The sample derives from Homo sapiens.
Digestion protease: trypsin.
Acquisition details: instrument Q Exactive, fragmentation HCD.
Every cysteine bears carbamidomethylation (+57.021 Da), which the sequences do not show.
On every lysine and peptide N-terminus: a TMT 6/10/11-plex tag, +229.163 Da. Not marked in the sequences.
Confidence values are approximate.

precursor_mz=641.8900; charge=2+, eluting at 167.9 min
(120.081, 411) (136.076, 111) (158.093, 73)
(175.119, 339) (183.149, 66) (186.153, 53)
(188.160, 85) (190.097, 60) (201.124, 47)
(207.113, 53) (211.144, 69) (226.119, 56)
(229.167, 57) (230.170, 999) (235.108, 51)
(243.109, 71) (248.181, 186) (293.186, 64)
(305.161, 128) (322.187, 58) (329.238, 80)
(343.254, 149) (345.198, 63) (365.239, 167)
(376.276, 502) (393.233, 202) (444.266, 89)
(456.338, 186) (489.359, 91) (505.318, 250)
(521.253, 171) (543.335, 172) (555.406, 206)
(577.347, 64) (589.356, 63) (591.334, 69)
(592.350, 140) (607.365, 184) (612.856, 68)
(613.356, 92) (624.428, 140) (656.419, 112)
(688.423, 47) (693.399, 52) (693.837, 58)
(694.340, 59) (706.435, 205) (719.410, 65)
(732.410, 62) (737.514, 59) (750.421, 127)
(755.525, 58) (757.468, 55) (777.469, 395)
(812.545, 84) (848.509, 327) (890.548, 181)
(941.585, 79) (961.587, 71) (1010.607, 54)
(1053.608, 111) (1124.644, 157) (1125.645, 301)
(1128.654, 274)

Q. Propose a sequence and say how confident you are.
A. YLTVAAIFR (firm, 99%)

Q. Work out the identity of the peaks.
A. imm. F 120.081, imm. Y 136.076, y1-NH3+ 158.093, y1+ 175.119, whole tag 230.170, y2-NH3+ 305.161, y2+ 322.187, a1+ 365.239, b1+ 393.233, y5+ 577.347, b3-H2O+ 589.356, b3+ 607.365, b4-H2O+ 688.423, b4+ 706.435, b5+ 777.469, b6+ 848.509, y8+ 890.548, b7+ 961.587

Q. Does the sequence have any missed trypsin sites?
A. Missed cleavages: none.

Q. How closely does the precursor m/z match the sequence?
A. Theoretical m/z 641.8897; mass error +0.5 ppm.